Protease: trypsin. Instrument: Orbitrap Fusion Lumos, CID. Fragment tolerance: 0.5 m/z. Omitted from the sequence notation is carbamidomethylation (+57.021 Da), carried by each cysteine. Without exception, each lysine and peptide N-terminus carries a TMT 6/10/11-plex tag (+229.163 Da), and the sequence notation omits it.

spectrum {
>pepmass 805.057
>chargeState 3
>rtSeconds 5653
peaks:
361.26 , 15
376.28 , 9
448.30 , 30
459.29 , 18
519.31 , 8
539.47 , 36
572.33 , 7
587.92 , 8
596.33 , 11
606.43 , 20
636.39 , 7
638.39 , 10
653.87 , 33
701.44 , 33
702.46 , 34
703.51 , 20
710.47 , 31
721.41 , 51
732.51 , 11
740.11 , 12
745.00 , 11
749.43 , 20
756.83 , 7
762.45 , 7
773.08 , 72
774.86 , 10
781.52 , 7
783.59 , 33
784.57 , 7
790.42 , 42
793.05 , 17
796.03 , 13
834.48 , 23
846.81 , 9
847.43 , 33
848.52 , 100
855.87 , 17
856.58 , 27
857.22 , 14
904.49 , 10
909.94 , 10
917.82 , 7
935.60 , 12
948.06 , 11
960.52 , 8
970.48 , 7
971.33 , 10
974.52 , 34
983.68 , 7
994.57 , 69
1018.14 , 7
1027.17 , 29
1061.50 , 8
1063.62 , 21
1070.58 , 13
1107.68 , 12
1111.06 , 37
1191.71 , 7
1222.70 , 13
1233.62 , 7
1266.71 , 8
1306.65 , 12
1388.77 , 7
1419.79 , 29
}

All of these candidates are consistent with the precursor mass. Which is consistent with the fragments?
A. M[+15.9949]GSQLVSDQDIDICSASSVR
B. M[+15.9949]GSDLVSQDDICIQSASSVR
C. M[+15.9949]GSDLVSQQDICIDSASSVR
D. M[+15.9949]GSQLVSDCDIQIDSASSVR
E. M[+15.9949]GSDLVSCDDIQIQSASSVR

C
Compare the matched b and y ions: 13 for A, 12 for B, 19 for C, 9 for D and 11 for E.

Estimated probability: 99%
Assignments: 361.26 = y3, 448.30 = y4, 519.31 = y5, 596.33 = b9(2+), 606.43 = y6, 636.39 = b4, 653.87 = b10(2+), 701.44 = b11-H2O(2+), 710.47 = b11(2+), 721.41 = y7, 740.11 = y13(2+), 749.43 = b5, 781.52 = b12-H2O(2+), 783.59 = y14(2+), 790.42 = b12(2+), 834.48 = y8, 848.52 = b6, 904.49 = b14(2+), 935.60 = b7, 948.06 = b15(2+), 974.52 = b16-H2O(2+), 983.68 = b16(2+), 994.57 = y9, 1018.14 = b17-H2O(2+), 1027.17 = b17(2+), 1061.50 = b18-H2O(2+), 1063.62 = b8, 1070.58 = b18(2+), 1107.68 = y10, 1111.06 = b19-H2O(2+), 1191.71 = b9, 1222.70 = y11, 1306.65 = b10, 1419.79 = b11